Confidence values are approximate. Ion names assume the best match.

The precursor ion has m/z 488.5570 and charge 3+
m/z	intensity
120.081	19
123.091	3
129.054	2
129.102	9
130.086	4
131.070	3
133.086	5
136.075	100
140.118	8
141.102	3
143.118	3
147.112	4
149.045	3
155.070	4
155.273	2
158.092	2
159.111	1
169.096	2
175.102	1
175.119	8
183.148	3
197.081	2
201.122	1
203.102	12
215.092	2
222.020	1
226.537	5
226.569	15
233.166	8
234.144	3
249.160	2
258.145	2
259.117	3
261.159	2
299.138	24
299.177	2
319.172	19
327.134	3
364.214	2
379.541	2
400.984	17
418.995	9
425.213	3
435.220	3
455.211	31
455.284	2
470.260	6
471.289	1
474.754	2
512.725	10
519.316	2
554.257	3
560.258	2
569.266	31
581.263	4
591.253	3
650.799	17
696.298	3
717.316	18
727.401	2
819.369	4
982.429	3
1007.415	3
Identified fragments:
* 175.12 = y1
* 319.17 = y3
* 581.26 = y5
* 696.30 = y6
* 455.21 = y8++
* 512.73 = y9++
* 569.27 = y10++
* 650.80 = y11++
* 327.13 = b2
* 158.09 = y1-NH3
* 1007.42 = y9-NH3
* 560.26 = y10-H2O++
* 299.14 = a2
* 120.08 = immonium F
* 136.08 = immonium Y
Interpretation: YYLDGRDFDGSR - almost certain, 99%
Mods: none
Monoisotopic mass: 1462.6477 Da
Backbone bonds with an ion: 8 of 11
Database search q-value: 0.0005
Stretches of unproven order: G5-R6, F8-D9, G10-S11

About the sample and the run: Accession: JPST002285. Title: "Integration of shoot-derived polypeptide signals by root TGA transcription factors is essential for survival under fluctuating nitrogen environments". Derived from Arabidopsis thaliana. Cleaved with trypsin. Fragment spectra were generated by HCD and measured on Orbitrap Exploris 480.